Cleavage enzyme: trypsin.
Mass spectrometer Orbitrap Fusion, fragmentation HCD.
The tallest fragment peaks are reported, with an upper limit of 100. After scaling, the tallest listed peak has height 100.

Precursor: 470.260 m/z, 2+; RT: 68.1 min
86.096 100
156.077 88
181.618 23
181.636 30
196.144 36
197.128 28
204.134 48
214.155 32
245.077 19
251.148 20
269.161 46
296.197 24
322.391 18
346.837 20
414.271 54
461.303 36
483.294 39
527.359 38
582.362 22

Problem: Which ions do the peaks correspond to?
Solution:
- 86.10: L/I immonium
- 156.08: y1
- 269.16: y2
- 483.29: y4
- 582.36: y5
- 251.15: y2-H2O
- 245.08: b2

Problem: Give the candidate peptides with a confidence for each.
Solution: EDIVTIIH
Confidence: 0.99
Other candidates: none in contention

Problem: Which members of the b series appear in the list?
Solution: b2.

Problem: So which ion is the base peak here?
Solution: The peak at m/z 86.096 comes from L/I immonium, that is, the immonium ion of leucine or isoleucine.

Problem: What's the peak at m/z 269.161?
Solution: m/z 269.161, ion y2, the last 2 residues (IH), charge 1+.